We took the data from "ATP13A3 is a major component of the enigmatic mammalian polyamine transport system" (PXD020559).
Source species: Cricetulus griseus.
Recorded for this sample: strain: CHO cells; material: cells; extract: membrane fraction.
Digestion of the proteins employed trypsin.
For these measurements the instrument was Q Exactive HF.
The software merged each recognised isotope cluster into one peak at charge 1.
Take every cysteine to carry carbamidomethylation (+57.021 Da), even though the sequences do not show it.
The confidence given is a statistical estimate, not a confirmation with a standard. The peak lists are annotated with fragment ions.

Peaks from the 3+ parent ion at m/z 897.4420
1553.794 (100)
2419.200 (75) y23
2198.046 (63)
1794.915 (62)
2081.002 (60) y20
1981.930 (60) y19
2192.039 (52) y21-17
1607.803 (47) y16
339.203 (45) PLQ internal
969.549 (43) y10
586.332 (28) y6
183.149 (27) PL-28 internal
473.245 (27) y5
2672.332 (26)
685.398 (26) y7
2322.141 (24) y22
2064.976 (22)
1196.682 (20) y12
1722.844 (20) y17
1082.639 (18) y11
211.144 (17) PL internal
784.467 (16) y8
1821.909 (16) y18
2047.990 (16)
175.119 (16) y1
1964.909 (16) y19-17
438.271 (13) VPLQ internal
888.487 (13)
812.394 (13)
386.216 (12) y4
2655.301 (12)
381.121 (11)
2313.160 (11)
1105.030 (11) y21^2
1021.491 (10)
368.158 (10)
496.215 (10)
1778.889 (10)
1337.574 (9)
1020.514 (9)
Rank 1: DGVPLQVCVDGGCHNLGQVVLSGPGR (99%)
Mods: only the fixed ones; Elemental formula: C112H184N36O37S2; Calculated mass: 2689.3065 Da; Precursor mass error: -0.8 ppm; Intensity explained: 63%; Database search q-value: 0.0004; Neutral mass: 2689.304 Da; Stretches of unproven order: D1-V3, G11-H14, G17-Q18, G23-G25